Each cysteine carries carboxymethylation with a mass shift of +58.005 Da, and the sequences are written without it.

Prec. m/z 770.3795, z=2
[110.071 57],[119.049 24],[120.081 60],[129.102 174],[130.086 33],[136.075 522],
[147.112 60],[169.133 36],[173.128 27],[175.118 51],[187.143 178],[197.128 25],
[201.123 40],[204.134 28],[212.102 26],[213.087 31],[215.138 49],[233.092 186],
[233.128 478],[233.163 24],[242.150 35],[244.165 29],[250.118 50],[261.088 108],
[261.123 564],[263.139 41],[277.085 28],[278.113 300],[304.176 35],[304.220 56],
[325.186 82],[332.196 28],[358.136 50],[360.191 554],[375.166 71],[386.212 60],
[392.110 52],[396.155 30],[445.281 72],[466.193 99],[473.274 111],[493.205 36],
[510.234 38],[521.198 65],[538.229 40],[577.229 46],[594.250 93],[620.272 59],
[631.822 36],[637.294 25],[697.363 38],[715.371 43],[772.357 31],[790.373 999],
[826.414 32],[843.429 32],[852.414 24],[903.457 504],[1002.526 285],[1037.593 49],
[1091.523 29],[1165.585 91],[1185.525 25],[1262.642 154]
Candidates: {"YNPYVLPVQCTGK": 0.99}
Chemical formula: C70H106N16O21S | Calculated mass: 1538.7439 Da | Protein: Sodium/potassium-transporting ATPase subunit beta (ATP1B1, A0A5F4W9X4) | Protein positions: 204-216 | Species: Callithrix jacchus | Order taken from the database: Y1-N2, P7-V8, C10-T11
Assigned peaks: {"y1-H2O": 129.10, "y1-NH3": 130.09, "immonium Y": 136.08, "y1": 147.11, "PV-CO internal": 169.13, "PV internal": 197.13, "y2": 204.13, "NP internal": 212.10, "PY-CO internal": 233.13, "a2": 250.12, "b2-NH3": 261.09, "PY internal": 261.12, "YV internal": 263.14, "b2": 278.11, "PVQ internal": 325.19, "b3-NH3": 358.14, "PYV internal": 360.19, "b3": 375.17, "y4": 466.19, "PYVL internal": 473.27, "a4": 510.23, "b4-NH3": 521.20, "b4": 538.23, "y5-NH3": 577.23, "y5": 594.25, "b5-NH3": 620.27, "y11^2": 631.82, "b5": 637.29, "y7-H2O": 772.36, "y7": 790.37, "y8": 903.46, "y9": 1002.53, "y10": 1165.59, "y11": 1262.64}

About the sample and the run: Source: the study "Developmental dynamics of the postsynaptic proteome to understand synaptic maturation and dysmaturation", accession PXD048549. Species in the dataset: Callithrix jacchus and Mus musculus. The study tracks how the protein composition of the postsynaptic density changes during brain development in mice (2 to 12 weeks) and common marmosets (0 to 24 months) using label-free proteomics of purified postsynaptic density fractions. This dataset holds a single marmoset brain run, so it supports no within-dataset comparison. Proteins were subjected to digestion with trypsin. The peptide ions were fragmented by HCD; the mass spectrometer was Q Exactive HF-X.